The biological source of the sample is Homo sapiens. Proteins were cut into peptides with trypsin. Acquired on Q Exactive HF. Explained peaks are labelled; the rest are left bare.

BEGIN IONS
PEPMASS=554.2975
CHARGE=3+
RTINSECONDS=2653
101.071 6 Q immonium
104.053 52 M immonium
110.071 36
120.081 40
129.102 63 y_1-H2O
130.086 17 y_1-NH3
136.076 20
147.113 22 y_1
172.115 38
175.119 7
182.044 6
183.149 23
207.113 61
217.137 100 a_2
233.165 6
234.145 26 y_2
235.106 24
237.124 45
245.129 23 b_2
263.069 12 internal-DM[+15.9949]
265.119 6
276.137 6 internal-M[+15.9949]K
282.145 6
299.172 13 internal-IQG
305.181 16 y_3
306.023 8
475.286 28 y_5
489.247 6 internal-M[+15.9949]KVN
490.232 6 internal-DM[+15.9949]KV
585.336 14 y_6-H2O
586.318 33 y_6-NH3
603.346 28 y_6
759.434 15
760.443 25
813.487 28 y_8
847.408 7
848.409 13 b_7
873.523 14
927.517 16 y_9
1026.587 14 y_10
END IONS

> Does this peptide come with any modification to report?
Yes: oxidation on M4.

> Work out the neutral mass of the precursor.
Result 1659.871 Da; calc: (m/z − 1.00728) × 3.

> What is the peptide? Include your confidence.
MLDM[+15.9949]KVNPIQGLASK, 0.95